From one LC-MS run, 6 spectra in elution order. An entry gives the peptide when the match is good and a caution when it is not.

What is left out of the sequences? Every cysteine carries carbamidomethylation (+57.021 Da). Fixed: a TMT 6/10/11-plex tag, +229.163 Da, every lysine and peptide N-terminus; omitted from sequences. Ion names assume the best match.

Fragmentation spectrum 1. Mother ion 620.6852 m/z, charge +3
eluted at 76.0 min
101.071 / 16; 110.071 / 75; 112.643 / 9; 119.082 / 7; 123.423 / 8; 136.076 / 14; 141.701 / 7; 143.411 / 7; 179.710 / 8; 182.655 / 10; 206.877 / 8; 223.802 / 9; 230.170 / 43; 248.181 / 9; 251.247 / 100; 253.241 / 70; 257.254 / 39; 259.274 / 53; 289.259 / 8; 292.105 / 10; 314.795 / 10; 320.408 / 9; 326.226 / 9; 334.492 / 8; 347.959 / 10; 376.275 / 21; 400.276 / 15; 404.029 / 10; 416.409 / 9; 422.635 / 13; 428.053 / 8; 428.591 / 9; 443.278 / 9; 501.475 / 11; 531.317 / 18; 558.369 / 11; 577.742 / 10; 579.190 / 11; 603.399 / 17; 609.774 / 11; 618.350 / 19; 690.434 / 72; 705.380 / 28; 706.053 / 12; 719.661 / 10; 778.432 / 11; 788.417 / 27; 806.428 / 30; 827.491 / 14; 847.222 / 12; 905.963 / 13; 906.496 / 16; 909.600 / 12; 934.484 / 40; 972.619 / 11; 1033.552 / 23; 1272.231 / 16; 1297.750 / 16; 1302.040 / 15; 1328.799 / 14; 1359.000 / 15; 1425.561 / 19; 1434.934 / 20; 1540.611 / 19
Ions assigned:
- y1, 376.275
- y3, 603.399
- y4, 690.434
- y5, 827.491
- b2, 400.276
- b3, 531.317
- b4, 618.350
- b5, 705.380
- b6, 806.428
- b7, 934.484
- b8, 1033.552
- b6-18, 788.417
- a6, 778.432
- a7, 906.496
- imm. Q, 101.071
- imm. H, 110.071
- intact tag, 230.170
Possible sequences:
#1 AVMSSTQVHSNLK 0.75
#2 other 0.25

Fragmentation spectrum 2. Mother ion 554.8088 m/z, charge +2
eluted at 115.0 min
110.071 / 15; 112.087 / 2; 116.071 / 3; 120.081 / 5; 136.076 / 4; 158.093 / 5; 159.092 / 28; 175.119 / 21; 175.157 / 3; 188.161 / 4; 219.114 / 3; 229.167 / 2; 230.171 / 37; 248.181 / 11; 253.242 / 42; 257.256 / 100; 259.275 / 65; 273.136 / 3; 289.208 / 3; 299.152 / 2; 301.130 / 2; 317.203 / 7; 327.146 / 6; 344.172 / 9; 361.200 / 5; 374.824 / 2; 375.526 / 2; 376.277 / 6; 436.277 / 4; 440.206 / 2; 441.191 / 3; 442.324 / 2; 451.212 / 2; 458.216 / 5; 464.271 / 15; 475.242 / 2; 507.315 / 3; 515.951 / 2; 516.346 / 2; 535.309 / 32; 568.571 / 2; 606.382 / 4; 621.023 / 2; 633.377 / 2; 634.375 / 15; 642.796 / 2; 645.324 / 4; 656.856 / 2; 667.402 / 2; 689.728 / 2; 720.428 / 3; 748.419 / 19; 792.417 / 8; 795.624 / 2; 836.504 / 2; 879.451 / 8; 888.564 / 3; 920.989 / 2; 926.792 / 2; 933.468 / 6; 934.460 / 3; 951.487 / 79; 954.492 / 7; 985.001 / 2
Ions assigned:
- y1, 175.119
- y2, 361.200
- y3, 475.242
- y6, 792.417
- b1, 317.203
- b2, 464.271
- b3, 535.309
- b4, 634.375
- b5, 748.419
- y1-17, 158.093
- y2-17, 344.172
- y3-17, 458.216
- a1, 289.208
- a2, 436.277
- a3, 507.315
- a4, 606.382
- a5, 720.428
- imm. R-17, 112.087
- imm. F, 120.081
- imm. W, 159.092
- intact tag, 230.171
Possible sequences:
#1 SFAVNWR 0.99
Mods: only the fixed ones
Specificity: one end was not made by the enzyme
Stretches of unproven order: none

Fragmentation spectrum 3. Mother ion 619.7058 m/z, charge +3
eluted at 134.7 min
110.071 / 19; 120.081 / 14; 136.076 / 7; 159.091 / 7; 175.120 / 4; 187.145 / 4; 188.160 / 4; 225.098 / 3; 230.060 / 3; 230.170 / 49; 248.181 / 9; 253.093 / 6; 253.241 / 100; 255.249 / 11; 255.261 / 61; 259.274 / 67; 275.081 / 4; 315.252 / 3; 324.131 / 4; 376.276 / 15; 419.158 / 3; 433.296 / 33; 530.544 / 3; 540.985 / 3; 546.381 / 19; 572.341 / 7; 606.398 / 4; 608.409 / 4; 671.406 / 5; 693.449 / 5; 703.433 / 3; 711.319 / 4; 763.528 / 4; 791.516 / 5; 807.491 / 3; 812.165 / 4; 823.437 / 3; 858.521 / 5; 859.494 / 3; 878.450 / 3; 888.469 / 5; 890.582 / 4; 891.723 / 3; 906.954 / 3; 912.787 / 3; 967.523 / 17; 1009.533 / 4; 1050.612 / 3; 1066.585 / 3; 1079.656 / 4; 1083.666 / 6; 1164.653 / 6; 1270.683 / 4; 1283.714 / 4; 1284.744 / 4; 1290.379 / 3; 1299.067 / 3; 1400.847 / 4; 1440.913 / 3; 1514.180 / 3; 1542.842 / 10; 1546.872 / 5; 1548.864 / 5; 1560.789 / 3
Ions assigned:
- y1, 376.276
- y2, 433.296
- y3, 546.381
- y4, 693.449
- y5, 807.491
- y6, 967.523
- y7, 1066.585
- y9, 1270.683
- b3, 791.516
- b4, 890.582
- b5, 1050.612
- b6, 1164.653
- a3, 763.528
- imm. F, 120.081
- intact tag, 230.170
Possible sequences:
#1 KGFVCNFLGK 0.99
Mods: only the fixed ones
Specificity: one end was not made by the enzyme
Stretches of unproven order: G2-F3

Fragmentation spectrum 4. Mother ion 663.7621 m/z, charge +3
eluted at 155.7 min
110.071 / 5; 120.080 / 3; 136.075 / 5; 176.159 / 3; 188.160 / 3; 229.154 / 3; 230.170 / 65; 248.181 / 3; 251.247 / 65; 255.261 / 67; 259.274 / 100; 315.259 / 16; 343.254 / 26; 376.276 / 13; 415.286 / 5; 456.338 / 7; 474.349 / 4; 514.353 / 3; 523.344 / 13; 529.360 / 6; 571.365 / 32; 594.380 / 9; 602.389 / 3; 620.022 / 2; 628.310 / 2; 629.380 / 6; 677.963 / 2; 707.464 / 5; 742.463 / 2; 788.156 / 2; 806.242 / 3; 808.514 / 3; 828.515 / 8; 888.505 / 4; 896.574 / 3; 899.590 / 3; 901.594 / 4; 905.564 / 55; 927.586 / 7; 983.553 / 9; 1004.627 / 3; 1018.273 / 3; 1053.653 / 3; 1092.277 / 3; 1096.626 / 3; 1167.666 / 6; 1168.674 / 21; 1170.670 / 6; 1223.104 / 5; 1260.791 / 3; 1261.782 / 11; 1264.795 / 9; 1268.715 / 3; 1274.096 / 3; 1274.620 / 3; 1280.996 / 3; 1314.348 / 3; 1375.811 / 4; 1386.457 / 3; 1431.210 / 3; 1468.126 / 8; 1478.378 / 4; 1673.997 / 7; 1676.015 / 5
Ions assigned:
- y1, 376.276
- y2, 523.344
- y3, 594.380
- y4, 707.464
- y5, 808.514
- y6, 905.564
- y7, 1004.627
- b1, 343.254
- b2, 456.338
- b3, 571.365
- b8-18, 1264.795
- a1, 315.259
- int(GKV), 514.353
- int(N[Deamidated]GKV), 629.380
- imm. F, 120.080
- intact tag, 230.170
Possible sequences:
#1 IIN[Deamidated]GKVPTLAFK 0.90
Mods: deamidation on N3
Protein: Transgelin (MGAL_10B074503, A0A8B6CWL2)
Stretches of unproven order: G4-K5

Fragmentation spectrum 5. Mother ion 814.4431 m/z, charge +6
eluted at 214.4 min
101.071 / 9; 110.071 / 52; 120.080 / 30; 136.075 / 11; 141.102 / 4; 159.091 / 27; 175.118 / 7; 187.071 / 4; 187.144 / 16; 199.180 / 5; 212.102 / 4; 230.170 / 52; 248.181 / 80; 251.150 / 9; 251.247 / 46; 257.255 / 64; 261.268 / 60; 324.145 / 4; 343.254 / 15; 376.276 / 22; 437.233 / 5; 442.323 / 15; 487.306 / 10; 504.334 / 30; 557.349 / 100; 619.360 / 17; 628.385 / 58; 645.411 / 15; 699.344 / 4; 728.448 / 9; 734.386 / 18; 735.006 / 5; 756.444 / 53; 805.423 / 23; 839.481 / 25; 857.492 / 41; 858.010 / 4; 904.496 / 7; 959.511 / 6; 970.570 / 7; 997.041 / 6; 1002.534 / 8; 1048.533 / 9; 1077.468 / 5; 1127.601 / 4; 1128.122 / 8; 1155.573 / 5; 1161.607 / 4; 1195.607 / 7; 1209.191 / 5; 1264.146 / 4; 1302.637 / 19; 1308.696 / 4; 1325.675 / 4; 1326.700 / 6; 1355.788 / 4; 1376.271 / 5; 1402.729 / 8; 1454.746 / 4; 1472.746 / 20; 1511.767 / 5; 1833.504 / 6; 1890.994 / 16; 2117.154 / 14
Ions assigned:
- y1, 376.276
- y2, 504.334
- y3, 619.360
- y4, 734.386
- y5, 805.423
- y6, 904.496
- y8, 1048.533
- y9, 1195.607
- y10, 1308.696
- b32(3+), 1326.700
- y2-17, 487.306
- imm. Q, 101.071
- imm. H, 110.071
- imm. F, 120.080
- imm. W, 159.091
- intact tag, 230.170
Possible sequences:
#1 TKLVDAQTIFTGHTSVVEDVAWHLLHESLFGSVADDQK 0.60
#2 other 0.40

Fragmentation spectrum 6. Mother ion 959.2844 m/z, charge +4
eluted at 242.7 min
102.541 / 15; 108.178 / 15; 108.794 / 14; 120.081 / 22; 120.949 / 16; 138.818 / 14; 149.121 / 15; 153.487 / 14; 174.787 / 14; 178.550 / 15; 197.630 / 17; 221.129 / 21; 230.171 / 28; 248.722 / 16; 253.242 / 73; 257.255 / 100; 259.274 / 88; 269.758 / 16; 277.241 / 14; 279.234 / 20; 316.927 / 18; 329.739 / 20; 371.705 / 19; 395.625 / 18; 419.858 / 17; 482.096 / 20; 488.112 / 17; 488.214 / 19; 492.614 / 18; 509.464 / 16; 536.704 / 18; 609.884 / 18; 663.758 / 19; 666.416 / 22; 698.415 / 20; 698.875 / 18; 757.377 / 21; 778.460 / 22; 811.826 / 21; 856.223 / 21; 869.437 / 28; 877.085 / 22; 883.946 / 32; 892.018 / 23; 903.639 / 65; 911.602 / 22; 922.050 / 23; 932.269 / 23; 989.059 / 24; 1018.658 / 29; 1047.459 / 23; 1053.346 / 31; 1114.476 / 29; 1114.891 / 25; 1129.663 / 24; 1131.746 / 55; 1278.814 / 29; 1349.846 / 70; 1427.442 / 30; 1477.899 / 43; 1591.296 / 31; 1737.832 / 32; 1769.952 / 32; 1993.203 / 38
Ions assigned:
- y4, 903.639
- y5, 1018.658
- y6, 1131.746
- y7, 1278.814
- y8, 1349.846
- y9, 1477.899
- b11, 1737.832
- b11(2+), 869.437
- y8-18(2+), 666.416
- imm. F, 120.081
- intact tag, 230.171
Possible sequences:
#1 YKPDSDDLSEEAVTTFVQAFLDGKLK via the M+1 peak 0.90
Mods: only the fixed ones
Stretches of unproven order: Y1-E11, A12-V17, G23-K26

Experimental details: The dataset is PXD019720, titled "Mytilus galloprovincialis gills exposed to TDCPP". Organism(s): Mytilus galloprovincialis. Sample details: run type: fraction series; material: gills; mixed conditions: control, solvent control (acetone) and TDCPP 10 µg/L at 7 and 28 days; extract: high pH reversed-phase peptide fraction; fraction: fraction 8. The proteins had been digested by trypsin. Instrument of acquisition: LTQ Orbitrap Elite.